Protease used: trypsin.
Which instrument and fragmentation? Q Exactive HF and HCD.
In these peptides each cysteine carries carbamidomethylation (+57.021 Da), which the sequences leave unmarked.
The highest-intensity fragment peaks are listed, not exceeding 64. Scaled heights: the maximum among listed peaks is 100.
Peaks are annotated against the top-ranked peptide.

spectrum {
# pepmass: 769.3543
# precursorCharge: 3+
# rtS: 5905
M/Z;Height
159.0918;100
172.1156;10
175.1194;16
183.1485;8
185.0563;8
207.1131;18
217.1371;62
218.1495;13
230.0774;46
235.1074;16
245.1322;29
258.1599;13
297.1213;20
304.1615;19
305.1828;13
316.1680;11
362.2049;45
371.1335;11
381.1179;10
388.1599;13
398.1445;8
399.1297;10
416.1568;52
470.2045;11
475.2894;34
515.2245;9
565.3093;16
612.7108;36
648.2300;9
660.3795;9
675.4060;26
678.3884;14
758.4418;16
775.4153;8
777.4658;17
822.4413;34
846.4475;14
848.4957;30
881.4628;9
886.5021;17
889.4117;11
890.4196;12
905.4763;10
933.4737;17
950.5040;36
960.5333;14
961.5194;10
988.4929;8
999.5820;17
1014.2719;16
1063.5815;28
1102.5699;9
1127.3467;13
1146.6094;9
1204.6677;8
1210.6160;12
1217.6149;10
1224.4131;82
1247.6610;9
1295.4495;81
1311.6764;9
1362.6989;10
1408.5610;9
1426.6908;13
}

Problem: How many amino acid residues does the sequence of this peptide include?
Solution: Peptide length = 20 residues.

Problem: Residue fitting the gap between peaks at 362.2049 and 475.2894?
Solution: Delta = 113.0845; match: leucine or isoleucine (L/I) (residue mass 113.0841).

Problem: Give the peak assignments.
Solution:
| m/z | ion |
|---|---|
| 159.0918 | W immonium |
| 218.1495 | y2 |
| 230.0774 | b2 |
| 305.1828 | y3 |
| 362.2049 | y4 |
| 388.1599 | a3 |
| 398.1445 | b3-H2O |
| 399.1297 | b3-NH3 |
| 416.1568 | b3 |
| 475.2894 | y5 |
| 515.2245 | b4 |
| 675.4060 | y7 |
| 758.4418 | y8-CH4SO |
| 822.4413 | y8 |
| 886.5021 | y9-CH4SO |
| 933.4737 | y9-NH3 |
| 950.5040 | y9 |
| 999.5820 | y10-CH4SO |
| 1063.5815 | y10 |
| 1210.6160 | y11 |
| 1247.6610 | y12-CH4SO |
| 1311.6764 | y12 |
| 1362.6989 | y13-CH4SO |
| 1426.6908 | y13 |

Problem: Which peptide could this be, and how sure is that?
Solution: DNWVSFMDTM[Oxidation]LQM[Oxidation]SILGSAK
Est. probability: 0.95
Not ruled out: none

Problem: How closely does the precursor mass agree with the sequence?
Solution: Against the calculated m/z of 769.3549, the error is -0.8 ppm.

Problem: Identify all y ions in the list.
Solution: y2, y3, y4, y5, y7, y8, y9, y10, y11, y12 and y13.

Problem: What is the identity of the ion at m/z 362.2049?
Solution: m/z 362.2049 corresponds to y4, i.e. the last 4 residues (GSAK), charge 1+.